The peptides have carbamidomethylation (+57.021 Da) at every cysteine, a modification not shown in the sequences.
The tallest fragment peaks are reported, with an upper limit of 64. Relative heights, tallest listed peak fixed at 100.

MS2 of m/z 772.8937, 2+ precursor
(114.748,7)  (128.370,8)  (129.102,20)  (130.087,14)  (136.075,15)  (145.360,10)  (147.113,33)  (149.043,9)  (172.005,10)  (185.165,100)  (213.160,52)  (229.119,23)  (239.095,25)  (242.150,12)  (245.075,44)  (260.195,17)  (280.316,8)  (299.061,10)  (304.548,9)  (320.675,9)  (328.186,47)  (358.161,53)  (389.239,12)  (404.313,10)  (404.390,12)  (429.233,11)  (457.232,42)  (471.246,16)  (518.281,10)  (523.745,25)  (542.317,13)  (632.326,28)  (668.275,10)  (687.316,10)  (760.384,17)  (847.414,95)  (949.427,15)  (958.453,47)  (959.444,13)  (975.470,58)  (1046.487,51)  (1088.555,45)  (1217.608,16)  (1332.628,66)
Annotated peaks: 147.113 = y1; 260.195 = y2; 389.239 = y3; 518.281 = y4; 632.326 = y5; 760.384 = y6; 847.414 = y7; 975.470 = y8; 1088.555 = y9; 1217.608 = y10; 1332.628 = y11; 213.160 = b2; 328.186 = b3; 457.232 = b4; 129.102 = y1-18; 130.087 = y1-17; 958.453 = y8-17; 185.165 = a2; 429.233 = a4; 229.119 = int. LD; 242.150 = int. LQ; 245.075 = int. DE; 358.161 = int. LDE; 471.246 = int. LDEL
Possible peptides: {"VLDELQSQNEEIK": 0.99}
Elemental formula: C65H109N17O26
Theoretical neutral mass: 1543.7730 Da
Precursor error: -0.1 ppm
Precursor neutral mass: 1543.773 Da

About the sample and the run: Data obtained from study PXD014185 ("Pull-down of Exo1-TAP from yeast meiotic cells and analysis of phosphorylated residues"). The sample was prepared from Saccharomyces cerevisiae. Study of how the Cdc5 kinase phosphorylates the nuclease Exo1 during meiotic recombination in budding yeast. TAP-tagged Exo1 was pulled down from synchronous ndt80-deleted meiotic cells after induction of CDC5, and the gel band was analysed to map phosphorylated residues. Conditions of this sample: strain: VBD2070; material: meiotic cells; genotype: ndt80 deletion, Exo1-TAP, inducible CDC5; treatment: CDC5 induction; time: 8 h 15 min in meiosis (1 h 15 min after CDC5 induction); medium: sporulation medium; extract: Exo1-TAP pull-down, excised gel band. The sample was digested using trypsin. Data were collected with HCD fragmentation on Q Exactive HF-X.